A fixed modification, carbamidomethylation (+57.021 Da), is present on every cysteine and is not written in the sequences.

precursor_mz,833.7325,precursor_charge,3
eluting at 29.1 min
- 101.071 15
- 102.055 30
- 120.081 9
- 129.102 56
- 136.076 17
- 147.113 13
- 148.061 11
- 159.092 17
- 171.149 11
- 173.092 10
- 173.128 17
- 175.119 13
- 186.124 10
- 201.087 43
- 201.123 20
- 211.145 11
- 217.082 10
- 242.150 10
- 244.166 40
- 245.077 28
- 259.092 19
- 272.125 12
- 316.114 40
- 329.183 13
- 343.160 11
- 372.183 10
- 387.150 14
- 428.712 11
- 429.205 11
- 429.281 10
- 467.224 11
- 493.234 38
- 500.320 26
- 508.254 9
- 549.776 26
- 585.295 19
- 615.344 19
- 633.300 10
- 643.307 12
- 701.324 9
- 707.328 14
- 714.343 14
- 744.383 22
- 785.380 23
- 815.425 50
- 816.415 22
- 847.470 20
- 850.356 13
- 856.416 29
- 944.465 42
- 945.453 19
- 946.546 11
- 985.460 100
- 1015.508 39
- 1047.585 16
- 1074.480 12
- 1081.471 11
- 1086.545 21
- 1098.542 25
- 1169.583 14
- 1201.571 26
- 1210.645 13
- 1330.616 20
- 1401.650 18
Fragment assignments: 147.113: y1, 244.166: y2, 429.281: y4, 500.320: y5, 615.344: y6, 744.383: y7, 815.425: y8, 944.465: y9, 1015.508: y10, 508.254: y10^2, 1086.545: y11, 1201.571: y12, 1330.616: y13, 1401.650: y14, 701.324: y14^2, 329.183: b3, 643.307: b6, 714.343: b7, 785.380: b8, 856.416: b9, 428.712: b9^2, 985.460: b10, 493.234: b10^2, 1098.542: b11, 549.776: b11^2, 1169.583: b12, 585.295: b12^2, 707.328: b14^2, 129.102: y1-H2O, 242.150: y5-NH3^2, 173.092: int EA-CO, 186.124: int GK, 201.087: int EA, 217.082: int ED-CO, 245.077: int ED, 272.125: int AAE, 316.114: int AED, 343.160: int AAAE, 387.150: int AEDA, 101.071: immonium Q, 102.055: immonium E
Candidates:
#1 KEAQADAAAEIAEDAAEAEDAGKPK (confidence 0.99)
Modifications: none
Chemical formula: C103H167N29O43
Mass error: -0.6 ppm
Explained intensity: 76%
Cleavages seen: 19 of 24
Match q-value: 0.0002
Species: Saccharomyces cerevisiae
Measured neutral mass: 2498.176 Da
Peptide ends: one end was not made by the enzyme
Order not shown by the fragments: K1-A3, Q4-D6, G22-K23

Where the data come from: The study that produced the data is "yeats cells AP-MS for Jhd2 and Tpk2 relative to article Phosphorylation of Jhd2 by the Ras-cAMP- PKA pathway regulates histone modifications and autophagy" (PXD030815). Material from Saccharomyces cerevisiae was analysed. The sample: material: affinity-purified protein complexes from cell lysate; medium: YPD rich medium; time: grown to OD600 1.0; extract: anti-FLAG or IgG bead affinity purification, on-bead trypsin digest. The sample was digested using trypsin. Acquisition: HCD on Q Exactive HF.